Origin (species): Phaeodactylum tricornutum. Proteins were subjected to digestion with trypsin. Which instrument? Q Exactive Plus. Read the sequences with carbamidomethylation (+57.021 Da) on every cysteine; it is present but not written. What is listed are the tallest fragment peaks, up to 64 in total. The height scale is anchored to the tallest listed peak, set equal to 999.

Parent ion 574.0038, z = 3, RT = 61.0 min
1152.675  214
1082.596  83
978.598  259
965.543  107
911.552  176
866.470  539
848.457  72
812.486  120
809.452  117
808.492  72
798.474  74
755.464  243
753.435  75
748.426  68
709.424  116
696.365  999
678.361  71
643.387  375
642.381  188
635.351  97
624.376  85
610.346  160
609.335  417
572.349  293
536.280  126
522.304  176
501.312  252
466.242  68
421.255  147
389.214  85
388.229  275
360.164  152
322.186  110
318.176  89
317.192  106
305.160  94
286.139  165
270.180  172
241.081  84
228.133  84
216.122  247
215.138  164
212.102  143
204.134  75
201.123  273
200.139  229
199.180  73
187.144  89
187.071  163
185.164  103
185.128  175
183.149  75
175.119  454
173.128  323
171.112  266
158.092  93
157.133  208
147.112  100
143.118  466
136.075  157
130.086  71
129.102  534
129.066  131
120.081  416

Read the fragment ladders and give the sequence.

At charge 3+, a precursor m/z of 574.0038 gives a neutral mass of 1718.990 Da.

The y series goes from the C-terminus, and its starting value is water plus a proton (19.018):
y1 175.119: +156.101 = R
y2 322.186: +147.067 = F
y3 421.255: +99.069 = V
y4 522.304: +101.049 = T
y5 609.335: +87.031 = S
y6 696.365: +87.030 = S
y7 809.452: +113.087 = L/I
y8 866.470: +57.018 = G
y9 965.543: +99.073 = V
Intact peptide (MH+) less the final y ion: 754.45 = an open gap

The b ions, taken from the N-terminus, build up from a proton (1.007):
b2 185.128: +184.121 = possibly A + L/I
b ion 642.381: +457.253 = an open gap
b ion 755.464: +113.083 = L/I
b ion 911.552: +156.088 = possibly R, or G + V

Combined: [184.121][457.253]LVGLSSTVFR. These steps give only the mass of each gap. L is written for L/I.

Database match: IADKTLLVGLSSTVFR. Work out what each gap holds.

IA weighs 184.121, for the gap of 184.121.
DKTL weighs 457.254, for the gap of 457.253.
The whole peptide comes to 1718.993 Da, against 1718.990 measured.

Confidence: very strong, 99%
Peaks accounted for: y_1 +R = 175.12; y_2 +F = 322.19; y_3 +V = 421.26; y_4 +T = 522.30; y_5 +S = 609.34; y_6 +S = 696.37; y_7 +L = 809.45; y_8 +G = 866.47; y_9 +V = 965.54; b_2 +IA = 185.13; b_6 = 642.38; b_7 +L = 755.46; b_9 +VG = 911.55; y_1-NH3 = 158.09; y_2-NH3 = 305.16; y_6-H2O = 678.36; y_8-H2O = 848.46; b_6-H2O = 624.38; a_2 = 157.13; internal-LVG = 270.18; imm. F = 120.08